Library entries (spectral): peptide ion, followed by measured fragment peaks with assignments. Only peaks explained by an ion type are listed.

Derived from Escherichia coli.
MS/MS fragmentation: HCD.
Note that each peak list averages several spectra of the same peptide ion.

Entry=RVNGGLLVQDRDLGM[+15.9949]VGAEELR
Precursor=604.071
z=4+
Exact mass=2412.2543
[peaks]
- 101.071 : 329 immonium Q
- 102.055 : 121 immonium E
- 120.081 : 215 b2-NH3^2
- 129.066 : 84 GA internal
- 175.119 : 265 y1
- 215.139 : 292 EL-CO internal
- 225.123 : 204 EL-H2O internal
- 243.133 : 115 EL internal
- 288.203 : 196 y2
- 417.246 : 142 y3
- 484.265 : 164 b5
- 546.289 : 267 y4
- 569.356 : 92 a6
- 588.072 : 158 precursor-CH4SO^4
- 588.322 : 172 precursor-CH4SO^4 M+1
- 597.347 : 581 b6
- 617.325 : 319 y5
- 662.363 : 239 b12^2
- 674.347 : 999 y6
- 710.432 : 555 b7
- 718.898 : 89 b13^2
- 738.862 : 107 y13^2
- 747.413 : 843 b14^2
- 770.889 : 149 y14-CH4SO^2
- 773.414 : 337 y7
- 793.884 : 79 y14-H2O^2
- 794.378 : 113 y14-NH3^2
- 802.889 : 269 y14^2
- 820.423 : 150 y15-CH4SO^2
- 820.930 : 826 b15^2
- 852.424 : 196 y15^2
Probability: 99%